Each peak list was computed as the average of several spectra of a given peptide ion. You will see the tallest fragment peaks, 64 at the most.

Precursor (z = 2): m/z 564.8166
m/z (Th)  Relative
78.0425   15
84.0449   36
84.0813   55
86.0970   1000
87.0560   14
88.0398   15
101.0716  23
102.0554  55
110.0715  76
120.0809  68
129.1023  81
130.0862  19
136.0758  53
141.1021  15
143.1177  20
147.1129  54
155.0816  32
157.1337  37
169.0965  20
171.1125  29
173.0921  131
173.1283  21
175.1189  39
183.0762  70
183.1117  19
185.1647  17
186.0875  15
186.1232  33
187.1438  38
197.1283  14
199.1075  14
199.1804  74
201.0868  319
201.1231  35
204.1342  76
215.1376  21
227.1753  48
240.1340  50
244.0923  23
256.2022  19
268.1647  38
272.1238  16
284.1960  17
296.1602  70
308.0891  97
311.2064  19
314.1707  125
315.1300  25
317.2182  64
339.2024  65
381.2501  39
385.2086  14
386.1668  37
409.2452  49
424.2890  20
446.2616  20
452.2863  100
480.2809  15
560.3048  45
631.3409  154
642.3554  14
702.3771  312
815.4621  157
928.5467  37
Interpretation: EALLAANELGK 99%
Elemental formula: C49H85N13O17 | Protein's organism: Escherichia coli | Order taken from the database: E1-A2
Peaks accounted for: 84.0449: Imm-E-H2O, 84.0813: Imm-K-NH3, 86.0970: Imm-L/I, 87.0560: Imm-N, 102.0554: a1, 129.1023: y1-H2O, 130.0862: y1-NH3, 143.1177: int. LG-CO, 147.1129: y1, 171.1125: int. LG, 173.0921: a2, 183.0762: b2-H2O, 186.0875: int. AN, 186.1232: y2-H2O, 199.1804: int. LL-CO, 201.0868: b2, 204.1342: y2, 227.1753: int. LL, 244.0923: int. NE, 296.1602: b3-H2O, 314.1707: b3, 315.1300: int. ANE, 317.2182: y3, 386.1668: int. AANE, 409.2452: b4-H2O, 446.2616: y4, 480.2809: b5-H2O, 560.3048: y5, 631.3409: y6, 702.3771: y7, 815.4621: y8, 928.5467: y9

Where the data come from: organism=Escherichia coli. MS2 fragmentation method: HCD.